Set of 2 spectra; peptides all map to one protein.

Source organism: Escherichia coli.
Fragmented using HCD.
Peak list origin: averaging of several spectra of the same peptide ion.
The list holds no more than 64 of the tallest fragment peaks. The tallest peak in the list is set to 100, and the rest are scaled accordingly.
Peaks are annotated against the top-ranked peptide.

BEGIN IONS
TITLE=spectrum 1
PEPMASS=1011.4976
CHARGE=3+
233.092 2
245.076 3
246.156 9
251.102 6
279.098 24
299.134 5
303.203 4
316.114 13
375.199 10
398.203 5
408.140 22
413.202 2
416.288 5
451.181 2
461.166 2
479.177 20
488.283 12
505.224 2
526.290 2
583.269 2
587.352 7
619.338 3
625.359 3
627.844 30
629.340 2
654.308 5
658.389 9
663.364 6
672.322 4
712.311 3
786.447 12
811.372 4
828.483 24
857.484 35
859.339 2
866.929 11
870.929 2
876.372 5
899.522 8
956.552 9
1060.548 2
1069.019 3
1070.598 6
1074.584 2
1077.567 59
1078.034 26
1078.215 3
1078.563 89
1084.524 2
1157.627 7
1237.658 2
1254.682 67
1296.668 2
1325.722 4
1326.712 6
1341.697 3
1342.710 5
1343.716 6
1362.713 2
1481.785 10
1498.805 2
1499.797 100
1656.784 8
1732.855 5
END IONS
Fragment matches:
mz,ion
1254.682,y12
857.484,y8
627.844,y12 2+
408.140,YDE internal
479.177,YDEA internal
316.114,DEA internal
488.283,y4
786.447,y7
866.929,y16 2+
375.199,y3
658.389,y6
956.552,y9
246.156,y2
1157.627,y11
587.352,y5
663.364,y13 2+
1326.712,y13 M+1
1070.598,y10
398.203,PSNV internal
1732.855,y16
299.134,PSN internal
1325.722,y13
1237.658,y12-NH3
Sequence: GRASYTM[+15.9949]EFLKYDEAPSNVAQAVIEAR [very strong, 99%]

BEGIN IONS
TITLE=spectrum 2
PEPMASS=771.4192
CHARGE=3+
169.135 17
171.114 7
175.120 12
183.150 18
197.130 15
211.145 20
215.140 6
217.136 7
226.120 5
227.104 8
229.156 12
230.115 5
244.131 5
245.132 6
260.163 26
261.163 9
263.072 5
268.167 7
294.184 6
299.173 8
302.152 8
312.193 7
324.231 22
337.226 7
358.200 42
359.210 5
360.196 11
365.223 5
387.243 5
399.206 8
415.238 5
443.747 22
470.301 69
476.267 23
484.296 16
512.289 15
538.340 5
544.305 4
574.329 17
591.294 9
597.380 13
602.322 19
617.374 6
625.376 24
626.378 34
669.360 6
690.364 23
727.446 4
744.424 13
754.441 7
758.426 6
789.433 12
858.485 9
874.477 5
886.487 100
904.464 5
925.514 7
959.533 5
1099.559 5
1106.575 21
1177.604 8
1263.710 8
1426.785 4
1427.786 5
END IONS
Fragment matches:
mz,ion
886.487,y8
476.267,y4
690.364,y6
443.747,y8 2+
1106.575,y10
175.120,y1
789.433,y7
360.196,YPV internal
591.294,y5
299.173,b3
1263.710,b13
302.152,MGI internal
1177.604,y11
171.114,b2
268.167,GPL internal
925.514,b9
669.360,b6
226.120,AGP internal
1427.786,b14 M+1
1426.785,b14
Sequence: GIQEQLKAGPLAGYPVVDMGIR [very strong, 99%]

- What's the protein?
  Elongation factor G (fusA, P0A6M8).

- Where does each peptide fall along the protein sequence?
  GIQEQLKAGPLAGYPVVDMGIR (556-577), GRASYTMEFLKYDEAPSNVAQAVIEAR (676-702).

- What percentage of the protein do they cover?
  49 of the 704 residues, or 7%.